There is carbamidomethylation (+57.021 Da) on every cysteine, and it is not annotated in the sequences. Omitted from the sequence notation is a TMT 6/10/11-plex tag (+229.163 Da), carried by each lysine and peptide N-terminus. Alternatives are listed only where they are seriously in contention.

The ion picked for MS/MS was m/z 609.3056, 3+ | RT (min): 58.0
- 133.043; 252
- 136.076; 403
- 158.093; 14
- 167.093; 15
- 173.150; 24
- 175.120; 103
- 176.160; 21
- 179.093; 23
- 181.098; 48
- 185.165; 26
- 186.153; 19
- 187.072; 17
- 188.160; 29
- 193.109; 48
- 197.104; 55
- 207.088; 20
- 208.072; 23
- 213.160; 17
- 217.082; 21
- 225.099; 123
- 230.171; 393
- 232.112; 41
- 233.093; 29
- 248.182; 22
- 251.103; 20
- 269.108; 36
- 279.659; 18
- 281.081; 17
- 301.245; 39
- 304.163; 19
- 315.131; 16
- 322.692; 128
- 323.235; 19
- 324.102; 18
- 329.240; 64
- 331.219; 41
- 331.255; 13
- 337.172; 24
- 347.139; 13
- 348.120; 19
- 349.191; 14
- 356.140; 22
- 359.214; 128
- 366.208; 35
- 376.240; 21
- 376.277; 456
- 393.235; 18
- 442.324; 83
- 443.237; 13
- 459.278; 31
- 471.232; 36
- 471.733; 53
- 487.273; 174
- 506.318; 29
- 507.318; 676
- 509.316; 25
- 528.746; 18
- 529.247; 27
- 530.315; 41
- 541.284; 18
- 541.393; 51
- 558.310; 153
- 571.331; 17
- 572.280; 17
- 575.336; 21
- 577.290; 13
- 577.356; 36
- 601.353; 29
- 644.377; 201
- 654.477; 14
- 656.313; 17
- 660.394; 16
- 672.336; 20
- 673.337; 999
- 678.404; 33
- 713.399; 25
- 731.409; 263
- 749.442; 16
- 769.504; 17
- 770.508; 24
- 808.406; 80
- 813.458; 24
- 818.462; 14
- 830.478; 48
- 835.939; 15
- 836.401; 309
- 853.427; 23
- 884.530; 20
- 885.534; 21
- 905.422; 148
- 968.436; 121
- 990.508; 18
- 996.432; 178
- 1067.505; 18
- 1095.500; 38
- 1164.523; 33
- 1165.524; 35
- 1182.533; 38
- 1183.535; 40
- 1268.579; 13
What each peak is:
y(1) 376.277
y(2) 507.318
y(3) 644.377
y(3)(2+) 322.692
y(4) 731.409
y(4)(2+) 366.208
y(5) 830.478
y(6) 990.508
y(7)(2+) 577.290
b(1) 359.214
b(2) 487.273
b(3) 558.310
b(4) 673.337
b(5) 836.401
b(6) 996.432
b(7) 1095.500
b(8) 1182.533
y(4)-H2O 713.399
y(5)-NH3 813.458
b(3)-NH3 541.284
b(4)-NH3 656.313
b(8)-H2O 1164.523
a(1) 331.219
a(2) 459.278
a(3) 530.315
a(5) 808.406
a(6) 968.436
a(7) 1067.505
int AD 187.072
int SH-CO 197.104
int SH-H2O 207.088
int SH 225.099
int HM 269.108
int QAD 315.131
int YC 324.102
int CVS 347.139
int SHM 356.140
immonium C(cam) 133.043
immonium Y 136.076
intact tag 230.171
b(8)-H2O iso1 1165.524
b(8) iso1 1183.535
Likeliest peptide: EQADYCVSHMK (confidence 0.99)
Modified residues: only the fixed ones | Formula: C72[13C]8H126N18[15N]2O24S2 | Monoisotopic mass: 1824.8904 Da | Share of listed intensity explained: 77% | Bond coverage: 10 of 10 | Organism: Mus musculus

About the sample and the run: Taxon: Mus musculus. Triton X-100 insoluble spinal cord fraction, EasyPep trypsin/Lys-C digestion, TMT labelling, pooled, high-pH reversed-phase fractionation into 8 fractions, 135 min nanoLC gradient, Orbitrap Fusion Lumos, MS2 at 50k resolution. Sample details: material: spinal cord, Triton X-100 insoluble fraction; extract: 0.5% Triton X-100 insoluble fraction. The proteins had been digested by trypsin. Instrument: Orbitrap Fusion Lumos.